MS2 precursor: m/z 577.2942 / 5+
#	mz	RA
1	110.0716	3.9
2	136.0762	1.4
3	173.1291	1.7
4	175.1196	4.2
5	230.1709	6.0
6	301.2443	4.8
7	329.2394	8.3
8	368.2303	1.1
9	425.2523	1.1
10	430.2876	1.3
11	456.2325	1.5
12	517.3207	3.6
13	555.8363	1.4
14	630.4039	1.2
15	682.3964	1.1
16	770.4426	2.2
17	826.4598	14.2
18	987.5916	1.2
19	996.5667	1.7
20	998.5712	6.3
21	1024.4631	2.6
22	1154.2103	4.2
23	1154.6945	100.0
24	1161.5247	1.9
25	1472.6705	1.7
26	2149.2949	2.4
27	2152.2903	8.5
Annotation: y1 at 175.1196, y4 at 456.2325, y9 at 1024.4631, y10 at 1161.5247, y13 at 1472.6705, b2 at 430.2876, b3 at 517.3207, b4 at 630.4039, b8-H2O at 998.5712, imm H at 110.0716, imm Y at 136.0762, tag ion at 230.1709
Top candidate: (+229.16)-SLSLSLADSGHLPDVHGFNSYGSHR
Confidence: 90%
Alternatives: -
PTMs: a TMT 6/10/11-plex tag on the N-terminus | Chemical formula: C123[13C]4H193N36[15N]O40 | Calculated monoisotopic mass: 2881.4310 Da | Precursor mass error: +1.3 ppm | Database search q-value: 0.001 | Organism: Homo sapiens | Neutral mass: 2881.435 Da | Residues whose order the peaks leave open: S1-L2, S5-L12, P13-V15, G17-Y21, G22-H24

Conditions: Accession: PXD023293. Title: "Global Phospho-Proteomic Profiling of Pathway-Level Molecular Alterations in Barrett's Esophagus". Material from Homo sapiens was analysed. Sample conditions: material: esophageal biopsy; multiplexed: Barrett's esophagus, paired adjacent normal and non-Barrett's control biopsies. Digestion: trypsin. Run on Q Exactive HF-X. Peaks come from MaxQuant's processed lists, in which most multiply charged fragments are given as 1+.